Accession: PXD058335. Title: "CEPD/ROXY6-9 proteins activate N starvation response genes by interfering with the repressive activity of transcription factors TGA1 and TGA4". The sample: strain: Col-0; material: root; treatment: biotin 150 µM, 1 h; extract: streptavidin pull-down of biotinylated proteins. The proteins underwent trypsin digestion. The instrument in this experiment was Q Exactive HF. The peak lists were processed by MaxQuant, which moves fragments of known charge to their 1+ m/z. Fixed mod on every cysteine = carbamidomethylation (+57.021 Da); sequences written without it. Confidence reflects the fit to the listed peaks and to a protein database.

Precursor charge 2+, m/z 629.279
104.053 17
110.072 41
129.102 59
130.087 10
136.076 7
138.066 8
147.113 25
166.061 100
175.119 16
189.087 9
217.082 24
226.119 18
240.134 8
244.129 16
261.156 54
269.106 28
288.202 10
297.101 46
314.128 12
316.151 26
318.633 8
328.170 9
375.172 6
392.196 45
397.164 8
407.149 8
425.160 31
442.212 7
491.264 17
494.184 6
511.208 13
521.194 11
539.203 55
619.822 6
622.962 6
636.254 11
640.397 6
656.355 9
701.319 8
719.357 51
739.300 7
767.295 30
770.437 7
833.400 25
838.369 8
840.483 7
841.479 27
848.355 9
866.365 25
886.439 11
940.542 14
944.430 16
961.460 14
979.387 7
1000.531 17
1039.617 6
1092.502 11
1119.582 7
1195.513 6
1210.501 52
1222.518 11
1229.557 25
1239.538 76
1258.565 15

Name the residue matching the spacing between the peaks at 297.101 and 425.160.
A gap of 128.059 fits glutamine (Q), residue mass 128.059.

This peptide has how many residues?
10 residues.

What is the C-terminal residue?
Lysine (K).

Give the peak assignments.
147.113  y1+ +K
261.156  y2+ +N
392.196  y3+ +M
491.264  y4+ +V
719.357  y6+ +PM
833.400  y7+ +N
961.460  y8+ +Q
1092.502  y9+ +M
166.061  b1+ +(fo)-H
297.101  b2+ +M
425.160  b3+ +Q
539.203  b4+ +N
636.254  b5+ +P
318.633  b5++
767.295  b6+ +M
866.365  b7+ +V
129.102  y1-H2O+
130.087  y1-NH3+
244.129  y2-NH3+
375.172  y3-NH3+
944.430  y8-NH3+
407.149  b3-H2O+
521.194  b4-H2O+
848.355  b7-H2O+
979.387  b8-H2O+
138.066  a1+
269.106  a2+
397.164  a3+
511.208  a4+
739.300  a6+
838.369  a7+
328.170  int PMV
442.212  int NPMV
104.053  imm(M)
110.072  imm(H)

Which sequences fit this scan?
(fo)-HMQNPMVMNK (prob. 85%)

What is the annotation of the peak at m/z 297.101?
It is b2+ at m/z 297.101: the first 2 residues (HM), charge 1+.

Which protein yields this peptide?
Hsp70-Hsp90 organizing protein 1 (HOP1, Q9LNB6), residues 550 to 559; the same sequence is also encoded elsewhere (other genes: 1).